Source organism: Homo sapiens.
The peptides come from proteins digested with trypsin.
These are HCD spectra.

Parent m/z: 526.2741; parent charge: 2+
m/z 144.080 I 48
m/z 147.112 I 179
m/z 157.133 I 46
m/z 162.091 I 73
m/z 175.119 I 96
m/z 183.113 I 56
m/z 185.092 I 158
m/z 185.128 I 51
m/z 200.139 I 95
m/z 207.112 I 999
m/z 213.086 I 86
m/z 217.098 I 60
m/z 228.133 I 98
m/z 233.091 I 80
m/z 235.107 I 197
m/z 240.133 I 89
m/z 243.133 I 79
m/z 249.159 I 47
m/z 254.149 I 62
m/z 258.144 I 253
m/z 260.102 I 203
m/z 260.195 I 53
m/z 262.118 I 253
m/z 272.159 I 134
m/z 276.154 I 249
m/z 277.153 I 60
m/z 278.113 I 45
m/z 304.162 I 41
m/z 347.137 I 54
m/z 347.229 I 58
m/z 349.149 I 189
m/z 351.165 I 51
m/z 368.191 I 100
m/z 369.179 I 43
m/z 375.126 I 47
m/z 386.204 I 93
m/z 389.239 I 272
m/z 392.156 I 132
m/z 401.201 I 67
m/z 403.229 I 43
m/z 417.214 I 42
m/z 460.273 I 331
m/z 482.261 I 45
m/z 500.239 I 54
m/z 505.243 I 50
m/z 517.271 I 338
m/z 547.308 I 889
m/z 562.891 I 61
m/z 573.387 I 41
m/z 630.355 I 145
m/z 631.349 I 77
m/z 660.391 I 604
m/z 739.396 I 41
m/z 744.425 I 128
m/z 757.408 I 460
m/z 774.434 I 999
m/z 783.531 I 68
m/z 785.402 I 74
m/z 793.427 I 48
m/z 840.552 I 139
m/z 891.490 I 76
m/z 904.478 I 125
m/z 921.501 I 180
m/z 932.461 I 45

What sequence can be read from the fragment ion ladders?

Precursor record: m/z 526.2741 | charge 2+ | neutral mass 1050.534 Da.

Beginning at water plus a proton (19.018), read the y ions from the C-terminus:
y1 147.112: +128.094 = K
y2 276.154: +129.042 = E
y3 389.239: +113.085 = L/I
y4 460.273: +71.034 = A
y5 547.308: +87.035 = S
y6 660.391: +113.083 = L/I
y7 774.434: +114.043 = N
y8 921.501: +147.067 = F
Gap from the last y ion to MH+: 130.04 = S with the terminal +43.01

With a proton (1.007) as the starting point, the b ladder from the N-terminus reads:
b2 278.113: +277.106 = possibly N + Y
b3 392.156: +114.043 = N
b4 505.243: +113.087 = L/I

[Carbamyl]-SFNLSALEK matches; calculated mass 1050.535 Da. The ladders do not distinguish L from I.

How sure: confident
Fragment assignments:
- y1+, 147.112
- int AL-CO, 157.133
- int AL, 185.128
- int NL-CO, 200.139
- int NL, 228.133
- int LE, 243.133
- int LSA-H2O, 254.149
- y2-H2O+, 258.144
- b2-H2O+, 260.102
- int FN, 262.118
- int LSA, 272.159
- y2+, 276.154
- b2+, 278.113
- b3-NH3+, 375.126
- int NLSA, 386.204
- y3+, 389.239
- b3+, 392.156
- int SALE, 401.201
- y4+, 460.273
- b4+, 505.243
- parent-H2O++, 517.271
- y5+, 547.308
- y6+, 660.391
- y7-NH3+, 757.408
- y7+, 774.434
- y8-NH3+, 904.478
- y8+, 921.501